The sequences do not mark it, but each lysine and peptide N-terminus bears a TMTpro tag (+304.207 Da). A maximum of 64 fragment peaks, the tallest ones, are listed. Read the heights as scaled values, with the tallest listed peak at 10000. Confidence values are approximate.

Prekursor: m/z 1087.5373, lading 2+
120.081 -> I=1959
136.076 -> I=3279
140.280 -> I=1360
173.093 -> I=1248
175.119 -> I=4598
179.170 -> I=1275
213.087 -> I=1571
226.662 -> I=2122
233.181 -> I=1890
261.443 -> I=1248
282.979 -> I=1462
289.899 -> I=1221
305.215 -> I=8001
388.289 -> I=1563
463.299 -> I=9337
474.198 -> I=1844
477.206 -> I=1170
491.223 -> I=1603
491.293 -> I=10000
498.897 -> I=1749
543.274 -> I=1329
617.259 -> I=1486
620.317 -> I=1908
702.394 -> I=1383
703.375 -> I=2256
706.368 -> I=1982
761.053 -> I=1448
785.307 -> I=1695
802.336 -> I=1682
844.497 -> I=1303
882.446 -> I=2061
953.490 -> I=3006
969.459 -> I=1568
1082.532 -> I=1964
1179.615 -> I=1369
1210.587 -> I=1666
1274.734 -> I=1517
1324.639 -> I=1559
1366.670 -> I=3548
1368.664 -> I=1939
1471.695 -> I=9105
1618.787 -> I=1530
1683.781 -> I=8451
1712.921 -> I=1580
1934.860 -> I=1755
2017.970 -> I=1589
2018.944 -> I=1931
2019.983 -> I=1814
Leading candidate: WPDFNQEAYVGGTMVR 99%
Calculated monoisotopic mass: 2173.0587 Da
Precursor error: +0.6 ppm
Matched intensity: 59%
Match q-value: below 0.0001
From protein: Polypeptide N-acetylgalactosaminyltransferase 2 (GALNT2, Q10471)
Location: 78-93
Organism: Homo sapiens
Observed mass: 2173.060 Da
Stretches of unproven order: P2-D3, Y9-V10, G11-V15
Fragment assignments:
120.081,immonium F
136.076,immonium Y
175.119,y_1
213.087,int PD
305.215,tag ion
463.299,a_1
474.198,int PDFN
491.293,b_1
620.317,y_6
703.375,b_3
882.446,y_8
953.490,y_9
1082.532,y_10
1210.587,y_11
1324.639,y_12
1471.695,y_13
1683.781,y_15

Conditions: The biological material was derived from Homo sapiens. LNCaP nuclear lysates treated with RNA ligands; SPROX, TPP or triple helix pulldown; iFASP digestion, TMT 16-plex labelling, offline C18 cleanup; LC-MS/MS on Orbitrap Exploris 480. Protease for the digest: trypsin. The mass spectrometer used was Orbitrap Exploris 480, with HCD as the fragmentation method.